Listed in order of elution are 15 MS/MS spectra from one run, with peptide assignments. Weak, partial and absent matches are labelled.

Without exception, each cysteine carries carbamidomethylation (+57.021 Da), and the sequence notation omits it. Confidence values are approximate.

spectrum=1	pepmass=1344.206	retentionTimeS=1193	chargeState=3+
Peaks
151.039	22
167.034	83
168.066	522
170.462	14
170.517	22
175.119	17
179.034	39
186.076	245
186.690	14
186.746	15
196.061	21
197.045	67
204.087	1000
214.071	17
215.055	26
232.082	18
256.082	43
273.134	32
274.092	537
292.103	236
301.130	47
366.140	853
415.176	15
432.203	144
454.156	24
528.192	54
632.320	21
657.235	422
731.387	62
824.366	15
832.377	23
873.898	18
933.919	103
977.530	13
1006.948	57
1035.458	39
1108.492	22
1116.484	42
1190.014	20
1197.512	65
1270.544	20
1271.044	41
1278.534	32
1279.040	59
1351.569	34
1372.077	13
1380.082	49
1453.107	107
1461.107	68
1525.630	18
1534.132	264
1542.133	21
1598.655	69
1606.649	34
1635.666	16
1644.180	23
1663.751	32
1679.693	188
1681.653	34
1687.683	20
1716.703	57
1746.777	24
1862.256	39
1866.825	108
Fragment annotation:
y1	175.119
y3	432.203
y5	632.320
y6	731.387
b2	301.130
y3-NH3	415.176
a2	273.134
HexNAc-2H2O	168.066
HexNAc-H2O	186.076
HexNAc	204.087
NeuAc-H2O	274.092
NeuAc	292.103
HexHexNAc	366.140
Hex2HexNAc	528.192
HexHexNAcNeuAc	657.235
Y0^2+	832.377
Y1^2+	933.919
Y2^2+	1035.458
Y3^2+	1116.484
Y4^2+	1197.512
Y5^2+	1278.534
Y0	1663.751
Y1	1866.825
Y5^2+ iso1	1279.040
First choice: HYTNSSQDVTVPCR plus an N-glycan near 2367 Da; its composition is open, probability 90%

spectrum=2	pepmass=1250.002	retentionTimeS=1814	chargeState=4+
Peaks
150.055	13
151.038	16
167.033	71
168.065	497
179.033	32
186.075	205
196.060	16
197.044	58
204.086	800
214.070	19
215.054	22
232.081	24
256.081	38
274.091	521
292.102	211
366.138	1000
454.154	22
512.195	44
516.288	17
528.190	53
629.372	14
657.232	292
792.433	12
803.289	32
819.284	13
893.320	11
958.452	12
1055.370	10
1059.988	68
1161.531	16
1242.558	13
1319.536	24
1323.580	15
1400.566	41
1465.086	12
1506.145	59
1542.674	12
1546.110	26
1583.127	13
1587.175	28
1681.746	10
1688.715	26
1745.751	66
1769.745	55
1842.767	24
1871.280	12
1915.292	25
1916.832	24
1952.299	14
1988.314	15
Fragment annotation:
y4	516.288
y5	629.372
y6	792.433
HexNAc-2H2O	168.065
HexNAc-H2O	186.075
HexNAc	204.086
NeuAc-H2O	274.091
NeuAc	292.102
HexHexNAc	366.138
HexHexNAcFuc	512.195
Hex2HexNAc	528.190
HexHexNAcNeuAc	657.232
Y0^2+	958.452
Y1^2+	1059.988
Y2^2+	1161.531
Y3^2+	1242.558
Y4^2+	1323.580
First choice: QDQCIYN(+3081.09)TTYLNVQR, probability 90%
Molecular formula: C199H318N32O113S
Calculated monoisotopic mass: 4995.9842 Da
Cleavages seen: 3 of 14

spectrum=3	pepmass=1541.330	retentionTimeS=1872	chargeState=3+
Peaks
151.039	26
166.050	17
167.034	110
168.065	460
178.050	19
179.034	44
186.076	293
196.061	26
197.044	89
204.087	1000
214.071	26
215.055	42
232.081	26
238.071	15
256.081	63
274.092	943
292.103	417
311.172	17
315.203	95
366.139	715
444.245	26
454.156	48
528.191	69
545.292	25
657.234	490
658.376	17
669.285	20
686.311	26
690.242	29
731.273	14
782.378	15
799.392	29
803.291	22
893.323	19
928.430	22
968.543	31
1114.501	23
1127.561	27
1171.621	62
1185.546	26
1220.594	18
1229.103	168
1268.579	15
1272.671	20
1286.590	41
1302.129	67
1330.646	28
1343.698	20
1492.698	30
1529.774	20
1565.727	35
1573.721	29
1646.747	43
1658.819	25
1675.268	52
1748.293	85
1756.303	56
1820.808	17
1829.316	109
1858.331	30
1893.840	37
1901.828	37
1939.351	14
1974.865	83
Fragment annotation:
y3	315.203
y4	444.245
y5	545.292
y6	658.376
y9	968.543
b7	686.311
b8	799.392
b9	928.430
b11	1114.501
b12	1185.546
b13	1286.590
b7-NH3	669.285
b13-H2O	1268.579
HexNAc-2H2O	168.065
HexNAc-H2O	186.076
HexNAc	204.087
NeuAc-H2O	274.092
NeuAc	292.103
HexHexNAc	366.139
Hex2HexNAc	528.191
HexHexNAcNeuAc	657.234
Y0^2+	1127.561
Y1^2+	1229.103
Y1+Fuc^2+	1302.129
Y2^2+	1330.646
Y4^2+	1492.698
Y5^2+	1573.721
int PVN	311.172
First choice: ADGTVNQIEGEATPVNLTEPAK, glycosylated (about 2368 Da of glycan, composition uncertain), probability 90%

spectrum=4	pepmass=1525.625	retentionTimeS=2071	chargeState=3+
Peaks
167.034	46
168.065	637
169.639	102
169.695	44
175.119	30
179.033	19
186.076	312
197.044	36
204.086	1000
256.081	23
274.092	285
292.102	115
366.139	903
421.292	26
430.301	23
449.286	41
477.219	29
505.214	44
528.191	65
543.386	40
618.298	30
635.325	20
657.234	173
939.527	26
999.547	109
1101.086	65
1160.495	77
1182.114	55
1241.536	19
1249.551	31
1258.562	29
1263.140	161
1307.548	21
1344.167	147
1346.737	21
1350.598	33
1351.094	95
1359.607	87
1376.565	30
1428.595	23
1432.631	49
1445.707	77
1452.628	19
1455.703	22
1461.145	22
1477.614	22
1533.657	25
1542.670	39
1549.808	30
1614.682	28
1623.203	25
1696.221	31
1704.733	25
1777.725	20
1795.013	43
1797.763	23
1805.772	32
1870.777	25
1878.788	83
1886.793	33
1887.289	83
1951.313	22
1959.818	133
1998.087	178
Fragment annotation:
y1	175.119
y9	1160.495
y11	1376.565
b5	635.325
b4-NH3	505.214
b5-NH3	618.298
HexNAc-2H2O	168.065
HexNAc-H2O	186.076
HexNAc	204.086
NeuAc-H2O	274.092
NeuAc	292.102
HexHexNAc	366.139
Hex2HexNAc	528.191
HexHexNAcNeuAc	657.234
Y1^2+	1359.607
Y1+Fuc^2+	1432.631
Y2^2+	1461.145
Y4^2+	1623.203
First choice: QQQHLFGSNVTDCSGNFCLFR + an N-glycan of composition HexNAc4Hex5Fuc1NeuAc1 (+2059.735 Da) (site open), probability 90%

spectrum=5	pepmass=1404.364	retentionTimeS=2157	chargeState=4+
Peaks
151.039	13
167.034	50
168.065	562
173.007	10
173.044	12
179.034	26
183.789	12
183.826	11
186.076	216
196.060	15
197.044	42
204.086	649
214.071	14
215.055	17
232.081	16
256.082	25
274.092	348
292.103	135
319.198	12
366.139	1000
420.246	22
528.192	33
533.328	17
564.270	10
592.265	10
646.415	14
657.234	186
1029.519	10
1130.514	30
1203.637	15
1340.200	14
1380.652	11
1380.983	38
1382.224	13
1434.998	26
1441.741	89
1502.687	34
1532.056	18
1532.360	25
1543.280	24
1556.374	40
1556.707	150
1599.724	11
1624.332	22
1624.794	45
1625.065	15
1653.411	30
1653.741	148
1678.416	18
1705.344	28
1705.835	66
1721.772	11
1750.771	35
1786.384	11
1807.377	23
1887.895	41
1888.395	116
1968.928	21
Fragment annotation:
y3	319.198
y4	420.246
y5	533.328
y6	646.415
y10	1203.637
b5	592.265
a5	564.270
HexNAc-2H2O	168.065
HexNAc-H2O	186.076
HexNAc	204.086
NeuAc-H2O	274.092
NeuAc	292.103
HexHexNAc	366.139
Hex2HexNAc	528.192
HexHexNAcNeuAc	657.234
Y0^2+	1340.200
Y1^2+	1441.741
Y2^2+	1543.280
Y4^2+	1705.344
Y4^2+ iso1	1705.835
First choice: MVSHHN(+2935.04)LTTGATLINEQWLLTTAK, probability 90%
Molecular formula: C230H373N41O117S
Calculated monoisotopic mass: 5613.4219 Da
Cleavages seen: 6 of 23

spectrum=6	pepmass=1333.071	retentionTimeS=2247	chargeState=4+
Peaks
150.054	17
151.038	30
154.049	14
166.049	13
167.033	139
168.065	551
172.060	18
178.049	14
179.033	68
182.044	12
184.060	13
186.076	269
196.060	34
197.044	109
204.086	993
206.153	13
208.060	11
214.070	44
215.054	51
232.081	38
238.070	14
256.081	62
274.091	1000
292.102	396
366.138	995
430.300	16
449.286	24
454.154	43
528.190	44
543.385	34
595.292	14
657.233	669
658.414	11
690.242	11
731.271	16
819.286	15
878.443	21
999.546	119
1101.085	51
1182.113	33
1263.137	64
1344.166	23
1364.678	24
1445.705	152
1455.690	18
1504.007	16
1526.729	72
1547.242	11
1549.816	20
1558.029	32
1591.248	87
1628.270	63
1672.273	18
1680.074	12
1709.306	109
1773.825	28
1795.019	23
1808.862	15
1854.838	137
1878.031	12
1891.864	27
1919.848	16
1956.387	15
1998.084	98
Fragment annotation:
y4	430.300
y5	543.385
y6	658.414
b4	449.286
HexNAc-2H2O	168.065
HexNAc-H2O	186.076
HexNAc	204.086
NeuAc-H2O	274.091
NeuAc	292.102
HexHexNAc	366.138
Hex2HexNAc	528.190
HexHexNAcNeuAc	657.233
Y1^2+	999.546
Y2^2+	1101.085
Y3^2+	1182.113
Y4^2+	1263.137
Y5^2+	1344.166
Y0	1795.019
Y1	1998.084
First choice: VVLHPNYSQVDIGLIK, glycosylated (about 3534 Da of glycan, composition uncertain), probability 90%

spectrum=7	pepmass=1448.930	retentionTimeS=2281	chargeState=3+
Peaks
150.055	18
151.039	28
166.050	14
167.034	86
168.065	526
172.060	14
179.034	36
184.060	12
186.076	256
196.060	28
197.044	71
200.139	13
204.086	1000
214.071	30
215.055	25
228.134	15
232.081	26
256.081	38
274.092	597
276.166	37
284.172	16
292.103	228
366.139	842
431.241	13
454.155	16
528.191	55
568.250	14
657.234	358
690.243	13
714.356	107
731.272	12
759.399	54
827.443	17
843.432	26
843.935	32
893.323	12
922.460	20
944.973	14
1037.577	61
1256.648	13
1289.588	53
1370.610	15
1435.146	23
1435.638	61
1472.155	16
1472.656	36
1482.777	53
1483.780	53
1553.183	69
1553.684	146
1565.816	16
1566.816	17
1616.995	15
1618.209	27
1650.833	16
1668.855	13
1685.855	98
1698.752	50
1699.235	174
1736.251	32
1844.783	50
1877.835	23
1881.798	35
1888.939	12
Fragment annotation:
y2	284.172
y3	431.241
y6	714.356
y7	827.443
y9	1037.577
b2	228.134
a2	200.139
HexNAc-2H2O	168.065
HexNAc-H2O	186.076
HexNAc	204.086
NeuAc-H2O	274.092
NeuAc	292.103
HexHexNAc	366.139
Hex2HexNAc	528.191
HexHexNAcNeuAc	657.234
Y1^2+	843.432
Y2^2+	944.973
Y0	1482.777
Y1	1685.855
Y2	1888.939
int PADFH	568.250
Y1^2+ iso1	843.935
Y0 iso1	1483.780
First choice: N(+2861.00)LSMPLLPADFHK picked at isotope +1, probability 90%
Molecular formula: C177H283N25O97S
Calculated monoisotopic mass: 4342.7701 Da
Cleavages seen: 6 of 12

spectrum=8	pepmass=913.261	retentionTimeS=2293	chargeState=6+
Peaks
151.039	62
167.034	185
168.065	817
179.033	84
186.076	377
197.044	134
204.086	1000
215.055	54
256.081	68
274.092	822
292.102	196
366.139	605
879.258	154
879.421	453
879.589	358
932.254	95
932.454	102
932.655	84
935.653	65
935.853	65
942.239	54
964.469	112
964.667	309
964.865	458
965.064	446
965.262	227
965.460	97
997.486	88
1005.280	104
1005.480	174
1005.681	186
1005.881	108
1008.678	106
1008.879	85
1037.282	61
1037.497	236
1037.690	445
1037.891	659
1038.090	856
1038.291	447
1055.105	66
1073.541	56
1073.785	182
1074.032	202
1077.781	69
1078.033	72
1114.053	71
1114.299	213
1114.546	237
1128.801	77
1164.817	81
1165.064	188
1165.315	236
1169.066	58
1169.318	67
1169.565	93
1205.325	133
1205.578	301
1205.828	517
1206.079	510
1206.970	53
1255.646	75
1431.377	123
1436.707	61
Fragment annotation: no ion series assigned
First choice: no confident match

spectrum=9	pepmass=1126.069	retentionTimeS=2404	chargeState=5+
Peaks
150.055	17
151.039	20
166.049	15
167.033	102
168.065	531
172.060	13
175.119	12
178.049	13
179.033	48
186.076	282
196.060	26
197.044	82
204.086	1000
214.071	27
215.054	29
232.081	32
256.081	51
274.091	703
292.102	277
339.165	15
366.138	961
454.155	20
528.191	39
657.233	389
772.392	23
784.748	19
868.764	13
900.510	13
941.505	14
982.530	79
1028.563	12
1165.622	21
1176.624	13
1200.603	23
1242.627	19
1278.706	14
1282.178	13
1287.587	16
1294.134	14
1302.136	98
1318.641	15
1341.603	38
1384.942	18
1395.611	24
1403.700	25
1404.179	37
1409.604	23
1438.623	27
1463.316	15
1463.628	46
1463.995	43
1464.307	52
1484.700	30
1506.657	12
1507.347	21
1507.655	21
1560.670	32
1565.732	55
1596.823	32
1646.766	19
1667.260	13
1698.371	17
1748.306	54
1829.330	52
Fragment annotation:
y1	175.119
y7	900.510
y8	1028.563
y9	1165.622
y10	1278.706
HexNAc-2H2O	168.065
HexNAc-H2O	186.076
HexNAc	204.086
NeuAc-H2O	274.091
NeuAc	292.102
HexHexNAc	366.138
Hex2HexNAc	528.191
HexHexNAcNeuAc	657.233
Y0^2+	1200.603
Y1^2+	1302.136
Y3^2+	1484.700
Y4^2+	1565.732
Y5^2+	1646.766
First choice: FN(+3226.13)LTETSEAEIHQSFQHLLR, probability 90%
Molecular formula: C229H361N39O123
Calculated monoisotopic mass: 5625.3192 Da
Cleavages seen: 5 of 19

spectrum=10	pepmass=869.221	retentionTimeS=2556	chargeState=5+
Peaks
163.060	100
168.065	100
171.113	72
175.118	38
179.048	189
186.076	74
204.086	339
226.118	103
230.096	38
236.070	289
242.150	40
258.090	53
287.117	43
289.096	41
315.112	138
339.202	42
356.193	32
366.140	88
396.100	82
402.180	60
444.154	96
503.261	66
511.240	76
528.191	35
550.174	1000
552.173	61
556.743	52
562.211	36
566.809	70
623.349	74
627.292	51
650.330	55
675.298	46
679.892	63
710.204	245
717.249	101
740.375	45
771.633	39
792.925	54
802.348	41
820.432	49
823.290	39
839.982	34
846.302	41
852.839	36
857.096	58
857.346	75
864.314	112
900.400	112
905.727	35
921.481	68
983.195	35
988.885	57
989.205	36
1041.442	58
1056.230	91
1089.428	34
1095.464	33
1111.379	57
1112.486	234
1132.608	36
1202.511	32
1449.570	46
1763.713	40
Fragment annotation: no ion series assigned
First choice: unassigned

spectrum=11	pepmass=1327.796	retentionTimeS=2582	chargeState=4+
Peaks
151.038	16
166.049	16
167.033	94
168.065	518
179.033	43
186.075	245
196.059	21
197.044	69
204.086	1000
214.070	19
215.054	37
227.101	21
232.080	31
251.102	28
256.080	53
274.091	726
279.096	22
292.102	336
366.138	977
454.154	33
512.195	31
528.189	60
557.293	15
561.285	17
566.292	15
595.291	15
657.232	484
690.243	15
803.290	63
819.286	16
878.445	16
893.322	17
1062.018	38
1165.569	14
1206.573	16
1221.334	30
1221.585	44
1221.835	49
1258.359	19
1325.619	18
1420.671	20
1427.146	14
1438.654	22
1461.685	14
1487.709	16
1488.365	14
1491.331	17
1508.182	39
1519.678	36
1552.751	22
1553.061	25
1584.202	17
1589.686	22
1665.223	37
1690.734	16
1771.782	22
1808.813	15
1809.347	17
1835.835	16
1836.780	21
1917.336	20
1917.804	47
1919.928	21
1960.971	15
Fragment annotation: no ion series assigned
First choice: unknown

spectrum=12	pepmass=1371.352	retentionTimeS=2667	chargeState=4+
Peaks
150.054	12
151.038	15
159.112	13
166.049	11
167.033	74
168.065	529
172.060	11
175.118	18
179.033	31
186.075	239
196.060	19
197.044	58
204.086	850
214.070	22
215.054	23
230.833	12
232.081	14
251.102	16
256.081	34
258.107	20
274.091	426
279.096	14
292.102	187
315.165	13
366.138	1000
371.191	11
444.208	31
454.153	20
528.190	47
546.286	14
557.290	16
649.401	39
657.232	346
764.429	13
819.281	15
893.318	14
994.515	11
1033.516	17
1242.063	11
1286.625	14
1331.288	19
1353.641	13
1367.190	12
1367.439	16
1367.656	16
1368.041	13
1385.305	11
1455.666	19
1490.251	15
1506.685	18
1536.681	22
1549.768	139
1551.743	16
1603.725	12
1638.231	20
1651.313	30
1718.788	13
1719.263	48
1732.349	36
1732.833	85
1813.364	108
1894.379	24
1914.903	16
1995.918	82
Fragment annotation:
y1	175.118
y5	649.401
y6	764.429
y8	994.515
b3	315.165
b4	444.208
b5	557.290
a2	159.112
HexNAc-2H2O	168.065
HexNAc-H2O	186.075
HexNAc	204.086
NeuAc-H2O	274.091
NeuAc	292.102
HexHexNAc	366.138
Hex2HexNAc	528.190
HexHexNAcNeuAc	657.232
Y1^3+	1033.516
Y1^2+	1549.768
Y2^2+	1651.313
Y3^2+	1732.349
Y4^2+	1813.364
Y5^2+	1894.379
int QE	258.107
int QEI	371.191
First choice: SVQEIQATFFYFTPNKTEDTIFLR with an N-glycan of about 2587 Da, composition not settled, probability 90%

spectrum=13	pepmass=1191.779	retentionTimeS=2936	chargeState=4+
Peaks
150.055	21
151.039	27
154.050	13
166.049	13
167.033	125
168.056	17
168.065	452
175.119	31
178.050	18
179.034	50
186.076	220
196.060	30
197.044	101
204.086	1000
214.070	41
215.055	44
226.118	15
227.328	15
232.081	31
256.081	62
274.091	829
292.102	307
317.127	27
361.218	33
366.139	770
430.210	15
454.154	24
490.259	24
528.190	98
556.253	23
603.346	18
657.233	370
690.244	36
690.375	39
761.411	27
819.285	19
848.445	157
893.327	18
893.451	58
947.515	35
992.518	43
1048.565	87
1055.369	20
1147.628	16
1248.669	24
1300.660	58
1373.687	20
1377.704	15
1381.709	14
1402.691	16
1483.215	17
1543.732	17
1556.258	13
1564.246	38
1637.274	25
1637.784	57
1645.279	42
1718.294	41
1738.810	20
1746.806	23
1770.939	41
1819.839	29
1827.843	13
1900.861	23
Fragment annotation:
y1	175.119
y3	361.218
y4	490.259
y5	603.346
y6	690.375
y7	761.411
y8	848.445
y9	947.515
y10	1048.565
y11	1147.628
y12	1248.669
y13	1377.704
b3	317.127
b4	430.210
HexNAc-2H2O	168.065
HexNAc-H2O	186.076
HexNAc	204.086
NeuAc-H2O	274.091
NeuAc	292.102
HexHexNAc	366.139
Hex2HexNAc	528.190
HexHexNAcNeuAc	657.233
Y1^2+	1300.660
Y3^2+	1483.215
Y4^2+	1564.246
Y5^2+	1645.279
First choice: GCVLLSYLNETVTVSASLESVR, glycosylated (about 2367 Da of glycan, composition uncertain), probability 90%

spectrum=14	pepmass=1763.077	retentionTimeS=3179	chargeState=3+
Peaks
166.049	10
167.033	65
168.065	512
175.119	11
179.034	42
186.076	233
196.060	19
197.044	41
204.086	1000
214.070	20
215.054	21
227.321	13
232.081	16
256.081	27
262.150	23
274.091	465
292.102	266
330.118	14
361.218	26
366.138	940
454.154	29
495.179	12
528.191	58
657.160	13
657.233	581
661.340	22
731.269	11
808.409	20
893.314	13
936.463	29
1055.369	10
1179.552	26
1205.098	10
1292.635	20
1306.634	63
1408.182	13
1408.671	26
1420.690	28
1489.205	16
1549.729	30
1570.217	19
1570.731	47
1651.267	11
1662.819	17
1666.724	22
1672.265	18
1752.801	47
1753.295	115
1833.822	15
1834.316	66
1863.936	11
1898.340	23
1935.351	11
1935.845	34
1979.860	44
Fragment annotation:
y1	175.119
y2	262.150
y3	361.218
y5	661.340
y6	808.409
y7	936.463
y9	1179.552
y10	1292.635
y11	1420.690
y12	1549.729
y13	1662.819
HexNAc-2H2O	168.065
HexNAc-H2O	186.076
HexNAc	204.086
NeuAc-H2O	274.091
NeuAc	292.102
HexHexNAc	366.138
Hex2HexNAc	528.191
HexHexNAcNeuAc	657.233
Y0^2+	1205.098
Y1^2+	1306.634
Y2^2+	1408.182
Y3^2+	1489.205
Y4^2+	1570.217
Y4^2+ iso1	1570.731
First choice: MLNTSSLLEQLNEQFNWVSR carrying about 2878 Da of N-glycan of unsettled composition, probability 90%

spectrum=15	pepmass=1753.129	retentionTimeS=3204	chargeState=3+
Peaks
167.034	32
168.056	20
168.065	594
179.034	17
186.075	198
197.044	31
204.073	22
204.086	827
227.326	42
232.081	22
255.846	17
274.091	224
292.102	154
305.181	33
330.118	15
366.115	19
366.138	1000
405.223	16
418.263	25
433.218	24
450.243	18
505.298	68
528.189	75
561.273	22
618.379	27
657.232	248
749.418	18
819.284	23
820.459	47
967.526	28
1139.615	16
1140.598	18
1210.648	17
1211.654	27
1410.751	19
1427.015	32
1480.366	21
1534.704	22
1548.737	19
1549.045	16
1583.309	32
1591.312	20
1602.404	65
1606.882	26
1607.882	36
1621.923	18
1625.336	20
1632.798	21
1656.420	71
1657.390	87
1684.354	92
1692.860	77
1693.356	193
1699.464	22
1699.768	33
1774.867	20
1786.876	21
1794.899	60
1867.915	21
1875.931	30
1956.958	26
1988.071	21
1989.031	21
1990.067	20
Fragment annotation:
y3	305.181
y4	418.263
y5	505.298
y6	618.379
y7	749.418
y8	820.459
y9	967.526
y11	1139.615
y12	1210.648
y14	1410.751
y16	1606.882
y19	1988.071
b4	450.243
b4-NH3	433.218
b5-NH3	561.273
HexNAc-2H2O	168.065
HexNAc-H2O	186.075
HexNAc	204.086
NeuAc-H2O	274.091
NeuAc	292.102
HexHexNAc	366.138
Hex2HexNAc	528.189
HexHexNAcNeuAc	657.232
Y0^2+	1591.312
Y1^2+	1692.860
y16 iso1	1607.882
Y1^2+ iso1	1693.356
First choice: QLAHQSN(+2075.73)STNIFFSPVSIATAFAMLSLGTK, probability 90%
Molecular formula: C222H354N42O101S
Calculated monoisotopic mass: 5256.3576 Da
Cleavages seen: 13 of 29

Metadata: Recorded for this sample: material: plasma. Proteolysis was carried out with trypsin. Fragment ions were generated by HCD.